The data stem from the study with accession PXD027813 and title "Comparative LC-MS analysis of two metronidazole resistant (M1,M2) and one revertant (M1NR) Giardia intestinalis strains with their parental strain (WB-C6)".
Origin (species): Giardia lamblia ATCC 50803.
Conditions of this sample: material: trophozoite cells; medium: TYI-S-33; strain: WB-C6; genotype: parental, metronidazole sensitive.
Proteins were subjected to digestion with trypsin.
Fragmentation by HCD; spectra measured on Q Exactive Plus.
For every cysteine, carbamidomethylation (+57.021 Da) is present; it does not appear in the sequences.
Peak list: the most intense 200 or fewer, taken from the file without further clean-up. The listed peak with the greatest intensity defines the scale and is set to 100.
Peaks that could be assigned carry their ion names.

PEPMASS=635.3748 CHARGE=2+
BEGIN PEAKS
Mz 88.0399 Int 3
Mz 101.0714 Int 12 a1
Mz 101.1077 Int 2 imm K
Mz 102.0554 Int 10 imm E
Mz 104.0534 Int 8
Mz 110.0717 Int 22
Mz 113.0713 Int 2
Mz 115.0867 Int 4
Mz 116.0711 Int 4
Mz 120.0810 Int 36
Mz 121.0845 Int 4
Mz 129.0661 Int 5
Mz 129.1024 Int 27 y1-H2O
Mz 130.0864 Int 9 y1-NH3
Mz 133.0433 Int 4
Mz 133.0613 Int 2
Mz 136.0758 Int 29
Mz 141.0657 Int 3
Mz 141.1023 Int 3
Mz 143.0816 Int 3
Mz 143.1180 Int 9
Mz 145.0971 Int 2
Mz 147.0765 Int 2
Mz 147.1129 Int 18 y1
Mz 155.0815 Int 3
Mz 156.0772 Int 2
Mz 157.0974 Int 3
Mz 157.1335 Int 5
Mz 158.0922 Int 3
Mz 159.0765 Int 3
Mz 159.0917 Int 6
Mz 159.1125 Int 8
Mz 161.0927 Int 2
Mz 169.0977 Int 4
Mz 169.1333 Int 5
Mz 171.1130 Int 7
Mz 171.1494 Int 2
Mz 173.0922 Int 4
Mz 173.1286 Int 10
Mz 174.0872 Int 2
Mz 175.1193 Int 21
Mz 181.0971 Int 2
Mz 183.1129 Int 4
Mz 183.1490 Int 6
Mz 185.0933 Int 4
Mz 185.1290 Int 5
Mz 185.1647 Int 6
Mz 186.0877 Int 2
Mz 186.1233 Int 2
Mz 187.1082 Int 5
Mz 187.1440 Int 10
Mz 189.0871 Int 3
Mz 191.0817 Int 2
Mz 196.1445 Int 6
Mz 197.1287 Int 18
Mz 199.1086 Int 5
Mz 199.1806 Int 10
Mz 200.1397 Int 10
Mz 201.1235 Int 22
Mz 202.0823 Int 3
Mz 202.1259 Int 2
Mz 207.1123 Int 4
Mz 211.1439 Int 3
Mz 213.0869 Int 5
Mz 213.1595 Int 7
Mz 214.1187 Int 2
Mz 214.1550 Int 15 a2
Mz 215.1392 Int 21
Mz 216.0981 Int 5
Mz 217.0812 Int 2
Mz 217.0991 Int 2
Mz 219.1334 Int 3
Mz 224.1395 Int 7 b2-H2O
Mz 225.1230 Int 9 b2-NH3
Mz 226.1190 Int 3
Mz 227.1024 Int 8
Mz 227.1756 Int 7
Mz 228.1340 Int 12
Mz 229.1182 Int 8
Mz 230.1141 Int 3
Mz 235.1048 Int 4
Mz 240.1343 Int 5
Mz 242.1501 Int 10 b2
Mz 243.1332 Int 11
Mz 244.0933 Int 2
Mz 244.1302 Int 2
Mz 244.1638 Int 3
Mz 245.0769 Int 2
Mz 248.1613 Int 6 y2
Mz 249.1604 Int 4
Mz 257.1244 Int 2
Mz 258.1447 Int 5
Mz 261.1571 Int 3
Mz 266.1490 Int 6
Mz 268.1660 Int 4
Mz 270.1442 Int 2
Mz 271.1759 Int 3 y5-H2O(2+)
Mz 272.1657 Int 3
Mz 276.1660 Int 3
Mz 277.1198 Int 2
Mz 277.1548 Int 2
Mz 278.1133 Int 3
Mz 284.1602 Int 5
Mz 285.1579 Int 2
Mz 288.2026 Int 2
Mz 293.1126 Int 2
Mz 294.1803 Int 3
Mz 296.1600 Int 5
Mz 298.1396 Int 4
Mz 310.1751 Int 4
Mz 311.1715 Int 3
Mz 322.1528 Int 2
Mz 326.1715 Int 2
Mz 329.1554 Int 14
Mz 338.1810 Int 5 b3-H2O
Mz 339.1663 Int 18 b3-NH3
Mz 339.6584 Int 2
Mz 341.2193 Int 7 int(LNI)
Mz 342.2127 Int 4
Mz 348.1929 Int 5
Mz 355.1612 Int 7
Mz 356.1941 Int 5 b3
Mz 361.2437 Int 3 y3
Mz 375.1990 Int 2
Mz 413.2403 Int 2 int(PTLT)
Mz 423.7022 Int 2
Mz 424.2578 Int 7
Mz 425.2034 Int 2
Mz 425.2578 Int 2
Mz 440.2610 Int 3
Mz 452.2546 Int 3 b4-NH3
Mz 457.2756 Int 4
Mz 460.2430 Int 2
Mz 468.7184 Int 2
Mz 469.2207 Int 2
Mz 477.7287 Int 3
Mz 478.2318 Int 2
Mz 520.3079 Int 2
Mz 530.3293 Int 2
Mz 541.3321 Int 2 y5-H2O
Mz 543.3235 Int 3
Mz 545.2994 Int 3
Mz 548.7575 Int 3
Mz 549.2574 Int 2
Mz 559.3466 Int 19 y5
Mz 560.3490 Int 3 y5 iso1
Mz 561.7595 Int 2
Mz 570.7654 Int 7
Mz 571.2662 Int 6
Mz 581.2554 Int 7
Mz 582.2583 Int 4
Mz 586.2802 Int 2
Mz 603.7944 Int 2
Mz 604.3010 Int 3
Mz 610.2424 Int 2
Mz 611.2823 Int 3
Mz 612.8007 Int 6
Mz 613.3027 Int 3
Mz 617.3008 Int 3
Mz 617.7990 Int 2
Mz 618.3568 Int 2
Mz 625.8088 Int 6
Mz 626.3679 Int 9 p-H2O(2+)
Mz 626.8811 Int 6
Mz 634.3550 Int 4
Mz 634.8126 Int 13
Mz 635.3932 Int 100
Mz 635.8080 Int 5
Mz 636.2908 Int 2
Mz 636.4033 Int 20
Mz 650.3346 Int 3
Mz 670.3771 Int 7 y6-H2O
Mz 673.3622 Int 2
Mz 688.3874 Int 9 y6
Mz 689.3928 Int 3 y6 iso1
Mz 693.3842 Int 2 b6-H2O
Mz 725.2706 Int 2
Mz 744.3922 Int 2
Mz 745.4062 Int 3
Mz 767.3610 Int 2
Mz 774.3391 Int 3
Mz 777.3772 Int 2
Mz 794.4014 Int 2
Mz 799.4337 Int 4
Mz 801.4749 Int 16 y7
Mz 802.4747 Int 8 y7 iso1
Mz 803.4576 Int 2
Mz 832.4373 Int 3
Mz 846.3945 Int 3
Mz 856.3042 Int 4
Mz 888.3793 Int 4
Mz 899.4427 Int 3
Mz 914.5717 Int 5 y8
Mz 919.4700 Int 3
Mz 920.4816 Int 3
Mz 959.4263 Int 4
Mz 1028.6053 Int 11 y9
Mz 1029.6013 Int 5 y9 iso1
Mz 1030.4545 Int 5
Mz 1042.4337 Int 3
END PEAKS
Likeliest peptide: QLNIIEPTLTK (confident, 99%)
Mods: none; Calculated mass: 1268.7340 Da; Taxon: Giardia intestinalis; Precursor neutral mass: 1268.735 Da; Residues the ladder does not order: Q1-L2, P7-T8